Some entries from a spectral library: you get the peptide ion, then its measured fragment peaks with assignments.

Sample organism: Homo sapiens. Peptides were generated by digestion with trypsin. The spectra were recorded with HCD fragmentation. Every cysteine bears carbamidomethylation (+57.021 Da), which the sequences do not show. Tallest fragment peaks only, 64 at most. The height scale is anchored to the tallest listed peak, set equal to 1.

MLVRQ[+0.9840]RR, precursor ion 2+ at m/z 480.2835
110.075: 0.02
110.102: 0.01
120.085: 0.04
120.834: 0.01
125.356: 0.02
136.079: 0.04
171.153: 0.32
172.120: 0.19
175.123: 0.26
175.135: 0.02
189.149: 0.02
199.150: 0.13
201.129: 0.04
206.689: 0.02
213.576: 0.02
217.143: 0.93
222.951: 0.02
229.124: 0.03
245.138: 0.64
258.238: 0.02
273.125: 0.04
299.185: 0.03
314.180: 0.06
344.211: 0.24
401.228: 0.11
401.540: 0.03
435.969: 0.10
441.859: 0.03
454.986: 0.10
460.266: 0.04 "y3"
464.983: 0.04
517.286: 0.72
530.820: 0.03
531.349: 0.05
616.358: 0.84 "y4"
629.347: 0.04 "b5"
644.429: 0.05
674.371: 0.18
685.455: 0.04
715.428: 1.00 "y5"
717.423: 0.04
759.463: 0.22
815.736: 0.03
828.514: 0.16 "y6"
829.530: 0.03
872.511: 0.06
Conf.: almost certain